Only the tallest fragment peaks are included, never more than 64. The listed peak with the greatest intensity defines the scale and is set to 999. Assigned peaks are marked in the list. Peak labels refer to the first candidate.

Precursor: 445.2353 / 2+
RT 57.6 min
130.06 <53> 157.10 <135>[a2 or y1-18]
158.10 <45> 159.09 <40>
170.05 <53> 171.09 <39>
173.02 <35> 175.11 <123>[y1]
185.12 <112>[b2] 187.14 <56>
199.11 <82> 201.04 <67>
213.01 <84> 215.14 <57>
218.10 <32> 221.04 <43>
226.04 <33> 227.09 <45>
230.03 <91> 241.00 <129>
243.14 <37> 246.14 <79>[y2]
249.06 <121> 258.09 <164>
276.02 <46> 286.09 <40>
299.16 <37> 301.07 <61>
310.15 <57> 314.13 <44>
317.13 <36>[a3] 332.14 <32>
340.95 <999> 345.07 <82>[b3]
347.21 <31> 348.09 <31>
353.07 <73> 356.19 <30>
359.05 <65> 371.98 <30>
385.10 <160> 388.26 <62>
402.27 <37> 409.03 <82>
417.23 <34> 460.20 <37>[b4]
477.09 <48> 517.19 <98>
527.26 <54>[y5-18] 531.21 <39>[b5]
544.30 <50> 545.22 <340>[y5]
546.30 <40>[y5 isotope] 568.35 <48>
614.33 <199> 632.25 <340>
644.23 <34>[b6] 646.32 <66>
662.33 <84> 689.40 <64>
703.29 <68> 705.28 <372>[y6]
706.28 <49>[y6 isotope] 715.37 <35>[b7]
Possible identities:
- ALC[Carbamidomethyl]DAIAR (prob. 99%)
Elemental formula: C36H64N12O12S | Calculated monoisotopic mass: 888.4487 Da | Precursor error: +8.2 ppm | Share of listed intensity explained: 27% | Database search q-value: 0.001 | Neutral mass: 888.456 Da | Order not fixed by the main ion series: A1-L2

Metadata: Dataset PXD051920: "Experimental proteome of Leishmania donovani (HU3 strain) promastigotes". The sample was prepared from Leishmania donovani. Mid-log promastigotes lysed in SDS/urea buffer; S-Trap trypsin digestion or short-run SDS-PAGE in-gel digestion with trypsin or chymotrypsin; C18 desalting; nanoLC (180 min gradient, C18) on LTQ-Orbitrap Velos Pro, top-20 DDA with dynamic exclusion. Recorded for this sample: strain: HU3; material: promastigote cells; time: mid-logarithmic growth phase; medium: RPMI with 10% fetal bovine serum and hemin. The protease used was trypsin. Measurements were performed with LTQ Orbitrap Velos as the instrument. Low-resolution MS/MS; allow 0.5 m/z on fragment masses.